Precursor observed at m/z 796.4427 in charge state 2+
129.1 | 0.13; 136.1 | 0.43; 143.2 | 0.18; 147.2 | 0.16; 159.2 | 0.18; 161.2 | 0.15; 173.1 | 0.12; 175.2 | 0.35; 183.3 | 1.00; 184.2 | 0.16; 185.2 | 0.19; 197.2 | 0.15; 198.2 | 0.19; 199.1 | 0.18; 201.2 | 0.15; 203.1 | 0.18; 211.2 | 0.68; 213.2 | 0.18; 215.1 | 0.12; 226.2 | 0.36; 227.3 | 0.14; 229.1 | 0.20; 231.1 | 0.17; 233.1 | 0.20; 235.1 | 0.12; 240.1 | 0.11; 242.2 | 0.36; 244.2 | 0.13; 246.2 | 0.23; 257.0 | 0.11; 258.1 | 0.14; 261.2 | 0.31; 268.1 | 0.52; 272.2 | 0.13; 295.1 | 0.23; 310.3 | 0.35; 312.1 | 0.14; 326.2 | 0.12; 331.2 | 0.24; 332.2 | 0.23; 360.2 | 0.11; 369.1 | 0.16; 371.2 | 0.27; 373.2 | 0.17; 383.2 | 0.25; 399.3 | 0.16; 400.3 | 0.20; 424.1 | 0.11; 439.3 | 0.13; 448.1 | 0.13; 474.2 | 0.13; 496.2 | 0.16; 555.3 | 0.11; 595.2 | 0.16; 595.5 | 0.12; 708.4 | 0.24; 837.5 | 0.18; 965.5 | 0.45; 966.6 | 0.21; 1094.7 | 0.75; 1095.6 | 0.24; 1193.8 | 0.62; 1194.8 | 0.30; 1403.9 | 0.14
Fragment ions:
mz,ion
175.2,y1+ +R
246.2,y2+ +A
383.2,y3+ +H
496.2,y4+ +L
595.2,y5+ +V
708.4,y6+ +I
837.5,y7+ +E
965.5,y8+ +Q
1094.7,y9+ +E
1193.8,y10+ +V
1403.9,y12+ +PI
399.3,b4+
229.1,y2-NH3+
268.1,b3-H2O+
161.2,a2+
258.1,a3+
371.2,a4+
966.6,y8+ M+1
1095.6,y9+ M+1
1194.8,y10+ M+1
Proposed sequence: STPIVEQEIVLHAR (prob. 0.99)
Modifications: none; Error: -1.3 ppm; Share of listed intensity explained: 38%; Species: Apis mellifera; Order taken from the database: S1-T2, P3-I4

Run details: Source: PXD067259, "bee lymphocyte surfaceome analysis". The sample material stems from Apis mellifera. Sample conditions: material: hemocytes; extract: cell-surface tryptic shaving peptides. Protease: trypsin. The fragmentation method was HCD, and the measurements were made on Orbitrap Exploris 240. Low-resolution MS/MS; allow 0.5 m/z on fragment masses.